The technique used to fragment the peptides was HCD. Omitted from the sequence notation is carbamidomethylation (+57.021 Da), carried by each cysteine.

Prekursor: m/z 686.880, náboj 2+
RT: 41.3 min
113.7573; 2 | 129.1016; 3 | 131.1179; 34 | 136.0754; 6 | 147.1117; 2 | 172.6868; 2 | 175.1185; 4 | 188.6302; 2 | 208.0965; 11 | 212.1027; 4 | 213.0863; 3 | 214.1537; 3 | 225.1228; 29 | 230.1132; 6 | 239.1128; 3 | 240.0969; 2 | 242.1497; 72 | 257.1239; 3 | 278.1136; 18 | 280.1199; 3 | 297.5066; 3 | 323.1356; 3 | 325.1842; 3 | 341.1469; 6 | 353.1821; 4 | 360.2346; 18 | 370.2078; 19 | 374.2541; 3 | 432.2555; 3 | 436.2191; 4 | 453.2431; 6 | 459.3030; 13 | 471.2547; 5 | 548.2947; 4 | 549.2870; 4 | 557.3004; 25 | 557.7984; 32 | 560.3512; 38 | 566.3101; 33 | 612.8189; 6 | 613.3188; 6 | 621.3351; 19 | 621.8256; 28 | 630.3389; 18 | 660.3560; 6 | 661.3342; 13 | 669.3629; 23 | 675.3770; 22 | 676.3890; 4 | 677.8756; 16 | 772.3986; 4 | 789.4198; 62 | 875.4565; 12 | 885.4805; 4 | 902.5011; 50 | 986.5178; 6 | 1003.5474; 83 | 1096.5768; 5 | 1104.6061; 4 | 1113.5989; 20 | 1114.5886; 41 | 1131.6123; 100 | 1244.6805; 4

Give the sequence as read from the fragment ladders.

Converting the precursor at m/z 686.880 (2+) to neutral mass gives 1371.745 Da.

y-ion series, C-terminus onward, starting at 19.018 (water plus a proton):
y1 147.1117: +128.0939 = K
y3 360.2346: +213.1229 = a gap (could be G + R, or N + V, in either order)
y4 459.3030: +99.0684 = V
y5 560.3512: +101.0482 = T
y6 675.3770: +115.0258 = D
y7 789.4198: +114.0428 = N
y8 902.5011: +113.0813 = L/I
y9 1003.5474: +101.0463 = T
y10 1131.6123: +128.0649 = Q
Going from the last y ion to the whole peptide (MH+): 241.14 = a gap (could be L/I + Q, in either order)

For the b series, read from the N-terminus and start from a proton (1.007):
b2 242.1497: +241.1424 = a gap (could be L/I + Q, in either order)
b3 370.2078: +128.0581 = Q
b4 471.2547: +101.0469 = T

Partial sequence: <241.1424>QTLNDTV<213.1229>K. Mass does not tell L from I, so L stands for either.

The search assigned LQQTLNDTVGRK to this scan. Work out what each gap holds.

LQ weighs 241.143, for the gap of 241.1424.
GR weighs 213.123, for the gap of 213.1229.
Whole peptide: calculated 1371.747 Da, measured 1371.745.

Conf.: near certain
Assignments:
ion	m/z
y10	1131.6123
y9	1003.5474
b2	242.1497
y7	789.4198
y8	902.5011
y10-NH3	1114.5886
y5	560.3512
y10++	566.3101
y10-NH3++	557.7984
b2-NH3	225.1228
y11-NH3++	621.8256
y10-H2O++	557.3004
y6	675.3770
y10-H2O	1113.5989
y11-H2O++	621.3351
b3	370.2078
y3	360.2346
y11++	630.3389
prec-H2O++	677.8756
y4	459.3030
y9-NH3	986.5178
internal-QT	230.1132
b4-H2O	453.2431
b4	471.2547
y8-NH3	885.4805
internal-QT-H2O	212.1027
b3-NH3	353.1821
y7-NH3	772.3986
internal-QQ	257.1239
a2	214.1537
y1-H2O	129.1016
y1	147.1117